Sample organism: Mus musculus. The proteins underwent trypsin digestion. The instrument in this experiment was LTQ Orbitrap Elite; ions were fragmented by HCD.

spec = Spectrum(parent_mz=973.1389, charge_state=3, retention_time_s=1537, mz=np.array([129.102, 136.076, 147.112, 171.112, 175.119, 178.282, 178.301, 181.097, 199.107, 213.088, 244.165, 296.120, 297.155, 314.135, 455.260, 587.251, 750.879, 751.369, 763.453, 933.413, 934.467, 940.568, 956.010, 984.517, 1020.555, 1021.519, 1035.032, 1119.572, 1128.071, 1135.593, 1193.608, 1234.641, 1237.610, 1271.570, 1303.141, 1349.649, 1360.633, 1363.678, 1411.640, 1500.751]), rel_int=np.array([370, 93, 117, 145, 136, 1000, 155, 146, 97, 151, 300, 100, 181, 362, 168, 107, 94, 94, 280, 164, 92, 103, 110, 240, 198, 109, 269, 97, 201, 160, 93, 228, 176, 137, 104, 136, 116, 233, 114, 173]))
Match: PTDMSMWTGPLSLHEVDEQPQHLLR [0.99]
Molecular formula: C127H197N35O40S2; Calculated mass: 2916.3898 Da; Mass error: +1.7 ppm; Share of listed intensity explained: 46%; From protein: Phosphatidylethanolamine-binding protein 2 (Pbp2, Q8VIN1); Protein's organism: Mus musculus; Precursor neutral mass: 2916.395 Da
Peak labels:
- a2, 171.112
- y1, 175.119
- b2-H2O, 181.097
- b2, 199.107
- b3-H2O, 296.120
- b3, 314.135
- y12^2, 750.879
- y6, 763.453
- y16^2, 956.010
- y17^2, 984.517
- y8, 1020.555
- y18^2, 1035.032
- y19-NH3^2, 1119.572
- y19^2, 1128.071
- y9, 1135.593
- y20^2, 1193.608
- y10, 1234.641
- y11, 1363.678
- y12, 1500.751